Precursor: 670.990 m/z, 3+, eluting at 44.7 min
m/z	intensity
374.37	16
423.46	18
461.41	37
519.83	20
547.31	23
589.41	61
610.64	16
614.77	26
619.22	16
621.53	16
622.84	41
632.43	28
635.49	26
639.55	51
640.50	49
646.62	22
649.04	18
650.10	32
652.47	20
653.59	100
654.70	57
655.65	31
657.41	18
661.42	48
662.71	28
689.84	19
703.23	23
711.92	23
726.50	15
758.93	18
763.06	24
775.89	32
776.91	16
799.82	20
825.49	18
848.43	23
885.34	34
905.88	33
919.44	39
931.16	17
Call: KN[Deamidated]GVQAM[Oxidation]VEFDSVQSAQR
How sure: speculative, 25%
Measured neutral mass: 2009.948 Da
Fragment annotation: y3 at 374.37; b8++ at 423.46; y4 at 461.41; y5 at 589.41; b11++ at 619.22; b12-H2O++ at 653.59; b12++ at 662.71; b13++ at 711.92; b14++ at 775.89

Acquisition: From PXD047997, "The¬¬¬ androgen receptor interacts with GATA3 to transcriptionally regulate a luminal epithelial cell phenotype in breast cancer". The sample was taken from Homo sapiens. Sample details: material: breast cancer cell line chromatin; extract: chromatin immunoprecipitation (RIME). Digestion: trypsin. The peptide ions were fragmented by CID; the mass spectrometer was LTQ Orbitrap Velos. Fragment tolerance: 0.5 m/z.